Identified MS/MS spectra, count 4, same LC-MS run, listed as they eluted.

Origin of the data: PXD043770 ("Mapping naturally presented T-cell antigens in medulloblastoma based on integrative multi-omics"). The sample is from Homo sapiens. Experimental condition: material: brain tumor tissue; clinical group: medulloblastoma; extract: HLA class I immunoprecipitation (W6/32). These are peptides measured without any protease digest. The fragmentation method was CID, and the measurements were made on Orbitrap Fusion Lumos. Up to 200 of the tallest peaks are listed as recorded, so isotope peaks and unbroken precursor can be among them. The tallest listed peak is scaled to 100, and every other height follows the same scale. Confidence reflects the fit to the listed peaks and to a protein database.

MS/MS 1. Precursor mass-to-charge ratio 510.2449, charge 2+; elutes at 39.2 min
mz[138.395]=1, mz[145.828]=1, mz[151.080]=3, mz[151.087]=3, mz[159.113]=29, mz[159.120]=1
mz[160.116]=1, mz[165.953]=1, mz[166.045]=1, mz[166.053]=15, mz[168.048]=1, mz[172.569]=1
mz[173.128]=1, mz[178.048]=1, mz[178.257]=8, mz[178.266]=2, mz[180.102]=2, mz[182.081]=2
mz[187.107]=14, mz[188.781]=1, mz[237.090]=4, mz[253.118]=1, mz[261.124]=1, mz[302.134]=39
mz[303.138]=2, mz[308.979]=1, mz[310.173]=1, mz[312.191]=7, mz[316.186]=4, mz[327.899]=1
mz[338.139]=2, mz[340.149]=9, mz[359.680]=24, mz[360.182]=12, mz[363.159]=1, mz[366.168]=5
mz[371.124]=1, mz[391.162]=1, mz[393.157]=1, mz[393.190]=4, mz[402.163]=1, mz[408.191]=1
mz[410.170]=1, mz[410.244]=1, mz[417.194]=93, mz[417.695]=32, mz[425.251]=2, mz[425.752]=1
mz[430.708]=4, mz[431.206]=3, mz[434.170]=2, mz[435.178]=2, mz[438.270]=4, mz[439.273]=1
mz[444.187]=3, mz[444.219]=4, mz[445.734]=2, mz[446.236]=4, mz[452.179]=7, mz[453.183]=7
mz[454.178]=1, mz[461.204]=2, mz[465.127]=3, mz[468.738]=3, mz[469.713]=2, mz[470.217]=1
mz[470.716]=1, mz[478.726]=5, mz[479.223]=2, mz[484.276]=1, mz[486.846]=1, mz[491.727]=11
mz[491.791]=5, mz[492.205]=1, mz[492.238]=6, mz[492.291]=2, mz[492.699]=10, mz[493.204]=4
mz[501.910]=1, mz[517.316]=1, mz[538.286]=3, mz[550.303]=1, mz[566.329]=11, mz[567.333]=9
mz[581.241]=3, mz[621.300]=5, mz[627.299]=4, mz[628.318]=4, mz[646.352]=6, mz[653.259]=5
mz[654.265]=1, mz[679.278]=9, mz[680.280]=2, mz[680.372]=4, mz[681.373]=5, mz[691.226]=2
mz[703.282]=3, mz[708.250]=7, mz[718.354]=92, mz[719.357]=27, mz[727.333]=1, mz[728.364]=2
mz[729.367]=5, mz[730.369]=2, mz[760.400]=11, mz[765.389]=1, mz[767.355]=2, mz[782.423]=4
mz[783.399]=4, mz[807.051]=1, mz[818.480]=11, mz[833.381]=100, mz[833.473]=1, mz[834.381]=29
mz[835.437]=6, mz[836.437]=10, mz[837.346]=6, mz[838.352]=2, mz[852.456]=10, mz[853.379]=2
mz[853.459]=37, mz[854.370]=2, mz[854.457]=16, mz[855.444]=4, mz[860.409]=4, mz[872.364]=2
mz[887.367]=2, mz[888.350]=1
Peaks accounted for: y1 166.053 | y2 237.090 | y3 393.190 | y5 621.300 | y6 718.354 | y6(2+) 359.680 | y7 833.381 | y7(2+) 417.194 | b2 187.107 | b3 302.134 | b6 627.299 | b7 783.399 | y4-64 444.219 | y7-18(2+) 408.191 | b7-18 765.389 | a2 159.113 | a2 M+1 160.116 | b3 M+1 303.138 | y6(2+) M+1 360.182 | y7(2+) M+1 417.695 | y6 M+1 719.357 | y7 M+1 834.381
Proposed peptide: SVDPLDRAM[+15.9949]
Certainty: 0.99
Modified residues: oxidation on M9
Precursor error: -0.1 ppm
Cleavages seen: 6 of 8
Protein: Gelsolin (GSN, P06396)
Order taken from the database: S1-V2, L5-D6
Probable co-eluting peptide: LPQVQNTAM[+15.9949] (2+), giving y3 338.139 | b4 438.270 | y4 452.179 | b5 566.329 | b6 680.372 | b8 852.456

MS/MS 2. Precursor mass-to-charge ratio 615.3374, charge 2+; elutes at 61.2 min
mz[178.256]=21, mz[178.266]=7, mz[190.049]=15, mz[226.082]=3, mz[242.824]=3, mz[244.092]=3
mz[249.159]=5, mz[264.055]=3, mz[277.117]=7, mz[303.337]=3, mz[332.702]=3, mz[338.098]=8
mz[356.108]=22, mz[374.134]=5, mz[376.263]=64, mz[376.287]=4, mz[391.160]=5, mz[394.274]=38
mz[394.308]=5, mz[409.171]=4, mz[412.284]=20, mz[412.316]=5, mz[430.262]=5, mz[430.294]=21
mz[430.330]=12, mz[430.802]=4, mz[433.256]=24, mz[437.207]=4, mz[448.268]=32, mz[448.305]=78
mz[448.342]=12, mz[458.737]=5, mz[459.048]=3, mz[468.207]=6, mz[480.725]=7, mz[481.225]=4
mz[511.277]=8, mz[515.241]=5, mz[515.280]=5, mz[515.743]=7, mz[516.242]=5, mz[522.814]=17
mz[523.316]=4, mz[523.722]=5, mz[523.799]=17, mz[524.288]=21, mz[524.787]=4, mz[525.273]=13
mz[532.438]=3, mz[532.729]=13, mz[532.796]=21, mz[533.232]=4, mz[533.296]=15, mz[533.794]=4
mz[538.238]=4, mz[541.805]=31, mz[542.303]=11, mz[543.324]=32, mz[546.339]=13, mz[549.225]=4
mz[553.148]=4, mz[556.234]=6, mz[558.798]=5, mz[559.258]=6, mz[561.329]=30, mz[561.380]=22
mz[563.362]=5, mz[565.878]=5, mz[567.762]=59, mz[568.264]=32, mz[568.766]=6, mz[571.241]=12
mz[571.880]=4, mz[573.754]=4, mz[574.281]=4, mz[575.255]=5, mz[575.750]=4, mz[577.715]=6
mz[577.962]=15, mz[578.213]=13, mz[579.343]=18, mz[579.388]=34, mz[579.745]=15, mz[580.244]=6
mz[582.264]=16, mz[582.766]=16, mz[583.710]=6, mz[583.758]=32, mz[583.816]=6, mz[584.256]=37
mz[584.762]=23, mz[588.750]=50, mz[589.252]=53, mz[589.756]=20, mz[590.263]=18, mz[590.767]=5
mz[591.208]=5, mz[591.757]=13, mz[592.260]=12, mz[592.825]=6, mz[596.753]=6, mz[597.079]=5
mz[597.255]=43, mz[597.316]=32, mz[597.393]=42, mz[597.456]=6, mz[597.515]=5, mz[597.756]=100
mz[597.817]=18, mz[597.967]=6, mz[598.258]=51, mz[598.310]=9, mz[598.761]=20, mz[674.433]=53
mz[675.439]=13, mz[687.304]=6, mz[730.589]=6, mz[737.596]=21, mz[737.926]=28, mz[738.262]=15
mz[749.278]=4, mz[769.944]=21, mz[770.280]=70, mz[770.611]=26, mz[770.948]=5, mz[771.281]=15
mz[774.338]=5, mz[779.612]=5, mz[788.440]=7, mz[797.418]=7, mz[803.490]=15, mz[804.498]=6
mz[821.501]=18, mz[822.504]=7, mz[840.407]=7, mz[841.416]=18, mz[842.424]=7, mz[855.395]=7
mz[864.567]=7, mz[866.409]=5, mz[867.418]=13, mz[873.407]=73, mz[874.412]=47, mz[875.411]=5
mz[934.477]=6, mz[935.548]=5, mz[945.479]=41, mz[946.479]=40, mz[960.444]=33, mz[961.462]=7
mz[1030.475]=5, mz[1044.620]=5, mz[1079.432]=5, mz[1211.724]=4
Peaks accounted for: y3 409.171 | y4 556.234 | y6 797.418 | y8(2+) 558.798 | b3 433.256 | b4 546.339 | b5 674.433 | b6 821.501 | b7 935.548 | b8(2+) 532.796 | y2-18 277.117 | y3-18 391.160 | b6-18 803.490 | b8-17(2+) 524.288 | a2 249.159 | b8-17(2+) M+1 524.787 | b8(2+) M+1 533.296 | b8(2+) M+2 533.794 | b5 M+1 675.439 | b6-18 M+1 804.498 | b6 M+1 822.504
Proposed peptide: LYRLKFNEF
Certainty: 0.90
Modified residues: none
Precursor error: -0.2 ppm
Cleavages seen: 7 of 8
Protein: ADP-ribosylation factor-like protein 4C (ARL4C, P56559)
Order taken from the database: Y2-R3

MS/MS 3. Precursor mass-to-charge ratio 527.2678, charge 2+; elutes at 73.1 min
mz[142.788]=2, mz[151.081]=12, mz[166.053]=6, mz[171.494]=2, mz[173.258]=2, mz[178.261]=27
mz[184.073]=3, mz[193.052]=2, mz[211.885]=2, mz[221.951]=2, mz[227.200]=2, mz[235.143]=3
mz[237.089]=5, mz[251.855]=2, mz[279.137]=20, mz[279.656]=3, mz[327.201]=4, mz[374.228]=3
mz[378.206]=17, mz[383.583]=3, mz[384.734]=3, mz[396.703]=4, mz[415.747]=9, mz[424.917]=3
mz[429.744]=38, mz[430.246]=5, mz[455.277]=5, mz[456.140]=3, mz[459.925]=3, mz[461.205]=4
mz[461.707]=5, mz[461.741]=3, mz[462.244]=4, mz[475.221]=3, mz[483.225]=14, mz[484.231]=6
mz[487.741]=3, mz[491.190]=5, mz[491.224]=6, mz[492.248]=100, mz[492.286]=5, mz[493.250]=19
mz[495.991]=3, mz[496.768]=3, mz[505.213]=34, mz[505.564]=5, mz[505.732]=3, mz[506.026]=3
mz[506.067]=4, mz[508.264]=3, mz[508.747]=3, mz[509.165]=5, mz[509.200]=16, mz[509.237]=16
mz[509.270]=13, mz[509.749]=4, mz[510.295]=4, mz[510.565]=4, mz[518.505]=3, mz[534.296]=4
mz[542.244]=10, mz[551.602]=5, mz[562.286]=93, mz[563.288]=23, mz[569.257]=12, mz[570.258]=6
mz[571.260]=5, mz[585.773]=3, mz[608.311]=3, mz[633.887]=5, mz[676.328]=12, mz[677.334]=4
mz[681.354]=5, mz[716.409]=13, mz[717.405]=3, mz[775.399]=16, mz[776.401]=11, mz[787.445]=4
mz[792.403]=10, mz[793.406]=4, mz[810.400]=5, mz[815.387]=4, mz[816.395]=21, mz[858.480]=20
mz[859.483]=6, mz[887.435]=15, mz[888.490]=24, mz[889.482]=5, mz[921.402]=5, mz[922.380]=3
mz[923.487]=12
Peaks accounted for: y1 166.053 | y2 279.137 | y3 378.206 | y4 492.248 | b5 562.286 | b6 676.328 | b7 775.399 | y4-17 475.221 | a2 235.143 | internal LNV 327.201 | y4 M+1 493.250 | b5 M+1 563.288 | b6 M+1 677.334 | b7 M+1 776.401
Proposed peptide: VYDALNVLM[+15.9949]
Certainty: 0.99
Modified residues: oxidation on M9
Precursor error: -0.2 ppm
Cleavages seen: 4 of 8
Order taken from the database: V1-L5

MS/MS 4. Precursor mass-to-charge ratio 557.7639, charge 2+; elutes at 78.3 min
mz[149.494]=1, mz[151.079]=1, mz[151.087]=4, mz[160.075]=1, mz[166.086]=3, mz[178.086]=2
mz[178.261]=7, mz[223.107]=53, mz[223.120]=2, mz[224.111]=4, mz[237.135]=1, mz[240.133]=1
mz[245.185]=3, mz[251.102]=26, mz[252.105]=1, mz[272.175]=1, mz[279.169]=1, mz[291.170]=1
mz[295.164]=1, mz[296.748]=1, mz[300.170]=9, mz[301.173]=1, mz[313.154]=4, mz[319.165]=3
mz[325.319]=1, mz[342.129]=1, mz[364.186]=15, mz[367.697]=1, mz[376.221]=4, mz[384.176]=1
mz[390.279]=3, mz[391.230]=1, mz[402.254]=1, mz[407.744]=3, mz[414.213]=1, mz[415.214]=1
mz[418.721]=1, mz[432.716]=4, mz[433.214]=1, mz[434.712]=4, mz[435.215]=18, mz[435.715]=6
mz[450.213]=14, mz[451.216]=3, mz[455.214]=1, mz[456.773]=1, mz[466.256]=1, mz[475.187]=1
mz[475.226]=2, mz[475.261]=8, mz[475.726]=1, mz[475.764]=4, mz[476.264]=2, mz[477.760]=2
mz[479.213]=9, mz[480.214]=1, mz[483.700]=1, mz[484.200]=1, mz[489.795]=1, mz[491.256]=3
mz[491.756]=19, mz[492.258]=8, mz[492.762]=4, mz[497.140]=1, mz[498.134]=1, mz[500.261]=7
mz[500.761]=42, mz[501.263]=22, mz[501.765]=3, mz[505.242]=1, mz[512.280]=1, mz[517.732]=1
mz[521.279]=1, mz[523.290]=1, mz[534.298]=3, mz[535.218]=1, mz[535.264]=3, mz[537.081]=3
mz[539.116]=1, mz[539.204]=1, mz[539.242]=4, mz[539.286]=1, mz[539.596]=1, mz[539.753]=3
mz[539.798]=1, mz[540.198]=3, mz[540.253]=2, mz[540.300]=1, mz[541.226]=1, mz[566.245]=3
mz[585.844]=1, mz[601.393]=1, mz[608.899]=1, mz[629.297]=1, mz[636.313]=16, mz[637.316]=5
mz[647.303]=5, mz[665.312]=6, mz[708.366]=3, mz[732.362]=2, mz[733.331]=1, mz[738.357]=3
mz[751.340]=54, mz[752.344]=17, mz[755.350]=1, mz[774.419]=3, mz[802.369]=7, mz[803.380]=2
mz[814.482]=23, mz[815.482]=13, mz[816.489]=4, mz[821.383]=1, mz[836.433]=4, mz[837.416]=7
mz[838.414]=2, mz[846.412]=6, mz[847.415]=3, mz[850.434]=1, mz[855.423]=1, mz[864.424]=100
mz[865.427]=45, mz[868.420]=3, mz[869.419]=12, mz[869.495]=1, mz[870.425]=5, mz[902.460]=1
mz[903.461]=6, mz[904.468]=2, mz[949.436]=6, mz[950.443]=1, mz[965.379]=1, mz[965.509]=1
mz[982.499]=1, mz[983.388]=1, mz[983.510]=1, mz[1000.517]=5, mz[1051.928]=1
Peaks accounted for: y1 166.086 | y2 313.154 | y3 450.213 | y5 636.313 | y6 751.340 | y7 864.424 | y7(2+) 432.716 | b2 251.102 | b3 364.186 | b4 479.213 | b5 566.245 | b6 665.312 | b7 802.369 | b8 949.436 | b8(2+) 475.226 | y6-18 733.331 | y7-18 846.412 | y8-18(2+) 505.242 | b6-18 647.303 | a2 223.107 | a4 451.216 | a6 637.316 | internal VH 237.135 | a2 M+1 224.111 | b2 M+1 252.105 | y7(2+) M+1 433.214 | b8(2+) M+1 475.726 | b4 M+1 480.214 | y6 M+1 752.344 | b7 M+1 803.380 | y7-18 M+1 847.415 | y7 M+1 865.427 | b8 M+1 950.443
Proposed peptide: SYLDSVHFF
Certainty: 0.99
Modified residues: none
Precursor error: +0.1 ppm
Cleavages seen: 7 of 8
Protein: Histone acetyltransferase p300 (EP300, Q09472)
Order taken from the database: S1-Y2